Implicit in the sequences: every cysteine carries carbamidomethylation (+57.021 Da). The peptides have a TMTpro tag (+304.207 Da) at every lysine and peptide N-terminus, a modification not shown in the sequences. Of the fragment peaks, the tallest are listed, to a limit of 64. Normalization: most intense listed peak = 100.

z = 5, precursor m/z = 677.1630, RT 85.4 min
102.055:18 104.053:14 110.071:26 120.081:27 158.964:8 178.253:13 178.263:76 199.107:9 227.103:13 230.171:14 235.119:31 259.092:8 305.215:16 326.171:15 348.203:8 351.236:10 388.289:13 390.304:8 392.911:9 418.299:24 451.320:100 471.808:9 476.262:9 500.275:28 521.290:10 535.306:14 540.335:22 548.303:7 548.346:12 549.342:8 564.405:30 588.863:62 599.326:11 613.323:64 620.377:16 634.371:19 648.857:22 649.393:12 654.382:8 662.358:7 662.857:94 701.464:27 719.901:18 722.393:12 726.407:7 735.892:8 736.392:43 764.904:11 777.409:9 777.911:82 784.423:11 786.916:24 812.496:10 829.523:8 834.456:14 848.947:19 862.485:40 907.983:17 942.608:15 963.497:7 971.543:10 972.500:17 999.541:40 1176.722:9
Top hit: TEVVEHPEVFTIEEMMPHIQHLK (99%)
Formula: C140[13C]14H243N33[15N]4O43S2
Theoretical neutral mass: 3380.7758 Da
Precursor error: +0.8 ppm
Bond coverage: 19 of 22
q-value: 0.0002
Observed mass: 3380.779 Da
Order taken from the database: T1-E2, V4-E5, P7-E8
Annotation:
y1: 451.320
y2: 564.405
y3: 701.464
y3++: 351.236
y4: 829.523
y5: 942.608
y5++: 471.808
y6++: 540.335
y7: 1176.722
y7++: 588.863
y7+++: 392.911
y8++: 654.382
y9++: 719.901
y10++: 784.423
y11++: 848.947
b2: 535.306
b3: 634.371
b5: 862.485
b6: 999.541
b6++: 500.275
b8++: 613.323
b9++: 662.857
b10++: 736.392
b11++: 786.916
b13++: 907.983
b14++: 972.500
y4-NH3: 812.496
b11-H2O++: 777.911
b12-H2O++: 834.456
b14-H2O++: 963.497
a6: 971.543
internal-PE-CO: 199.107
internal-PE: 227.103
internal-HP: 235.119
internal-EE: 259.092
internal-PEV: 326.171
internal-PHI: 348.203
internal-PHIQ: 476.262
internal-PHIQHL: 726.407
immonium E: 102.055
immonium M: 104.053
immonium H: 110.071
immonium F: 120.081
whole tag: 305.215

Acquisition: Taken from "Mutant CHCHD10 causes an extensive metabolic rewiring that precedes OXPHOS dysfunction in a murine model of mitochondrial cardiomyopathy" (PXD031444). Source species: Mus musculus. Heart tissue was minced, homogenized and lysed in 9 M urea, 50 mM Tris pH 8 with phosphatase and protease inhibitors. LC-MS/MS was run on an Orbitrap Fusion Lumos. Sample details: material: heart. Digestion was done with trypsin. Acquisition details: instrument Orbitrap Fusion Lumos, fragmentation HCD.